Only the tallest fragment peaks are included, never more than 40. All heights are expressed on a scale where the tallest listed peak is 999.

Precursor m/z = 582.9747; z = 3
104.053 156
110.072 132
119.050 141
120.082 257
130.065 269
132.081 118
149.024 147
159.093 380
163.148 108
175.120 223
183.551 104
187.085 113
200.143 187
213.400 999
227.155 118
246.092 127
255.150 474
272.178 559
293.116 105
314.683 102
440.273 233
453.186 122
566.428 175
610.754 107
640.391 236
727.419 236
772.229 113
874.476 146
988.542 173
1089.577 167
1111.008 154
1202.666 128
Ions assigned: 175.120 (y1 +R); 440.273 (y3 +HK); 640.391 (y5 +TV); 727.419 (y6 +S); 874.476 (y7 +F); 988.542 (y8 +N); 1089.577 (y9 +T); 1202.666 (y10 +L); 272.178 (a2); 246.092 (internal GGM); 104.053 (Imm-M); 110.072 (Imm-H); 120.082 (Imm-F); 159.093 (Imm-W)
Best hit: WLGGMLTNFSTVHKR
Conf.: confident
Mods: none
Molecular formula: C79H123N23O20S
Error: -0.7 ppm
Bond coverage: 8 of 14
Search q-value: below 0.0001
Precursor neutral mass: 1745.902 Da
Stretches of unproven order: W1-M5, T11-V12, H13-K14

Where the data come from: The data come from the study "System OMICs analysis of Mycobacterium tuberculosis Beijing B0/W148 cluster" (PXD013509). The biological material was derived from Mycobacterium tuberculosis. Sample conditions: material: cells; medium: Middlebrook 7H9 with OADC; extract: whole-cell lysate, in-gel trypsin digest. Proteins were digested with trypsin. MS used: Q Exactive.